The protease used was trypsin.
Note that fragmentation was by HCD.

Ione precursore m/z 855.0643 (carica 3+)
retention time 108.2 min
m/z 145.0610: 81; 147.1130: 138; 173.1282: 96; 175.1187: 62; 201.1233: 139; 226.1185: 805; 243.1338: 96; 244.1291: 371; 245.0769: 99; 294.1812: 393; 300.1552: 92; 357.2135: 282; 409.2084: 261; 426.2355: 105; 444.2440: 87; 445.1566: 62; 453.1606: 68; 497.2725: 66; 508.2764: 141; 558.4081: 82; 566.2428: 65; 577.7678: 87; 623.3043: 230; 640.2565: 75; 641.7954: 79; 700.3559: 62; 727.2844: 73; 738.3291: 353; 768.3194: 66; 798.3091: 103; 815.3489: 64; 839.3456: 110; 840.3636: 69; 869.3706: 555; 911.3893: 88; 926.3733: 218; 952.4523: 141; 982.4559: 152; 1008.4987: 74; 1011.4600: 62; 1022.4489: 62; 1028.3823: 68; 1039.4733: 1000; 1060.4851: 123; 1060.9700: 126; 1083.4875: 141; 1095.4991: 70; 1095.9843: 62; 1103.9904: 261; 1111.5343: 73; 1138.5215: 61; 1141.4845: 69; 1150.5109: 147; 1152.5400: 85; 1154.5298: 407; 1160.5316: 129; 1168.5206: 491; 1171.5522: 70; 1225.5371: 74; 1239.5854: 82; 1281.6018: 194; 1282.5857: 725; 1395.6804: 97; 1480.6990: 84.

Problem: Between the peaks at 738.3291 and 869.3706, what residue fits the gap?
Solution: Spacing 131.0415 -> methionine (M), residue mass 131.0405.

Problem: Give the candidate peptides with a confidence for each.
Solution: (+43.01)-TVLSANADHMAQIEGLMDDVDFK [99%]

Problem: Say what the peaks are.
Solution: 147.1130 y1, 294.1812 y2, 409.2084 y3, 508.2764 y4, 623.3043 y5, 738.3291 y6, 869.3706 y7, 982.4559 y8, 1039.4733 y9, 1168.5206 y10, 1281.6018 y11, 1480.6990 y13, 1103.9904 y20++, 1160.5316 y21++, 145.0610 b1, 244.1291 b2, 357.2135 b3, 444.2440 b4, 700.3559 b7, 952.4523 b9, 1083.4875 b10, 1154.5298 b11, 577.7678 b11++, 1282.5857 b12, 641.7954 b12++, 1395.6804 b13, 1022.4489 y9-NH3, 1150.5109 y10-H2O, 226.1185 b2-H2O, 426.2355 b4-H2O, 497.2725 b5-H2O, 173.1282 internal LS-CO, 201.1233 internal LS, 243.1338 internal IE, 300.1552 internal IEG, 445.1566 internal DDVD

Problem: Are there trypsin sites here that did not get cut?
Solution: None.

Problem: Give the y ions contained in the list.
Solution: y1, y2, y3, y4, y5, y6, y7, y8, y9, y10, y11, y13, y20 and y21.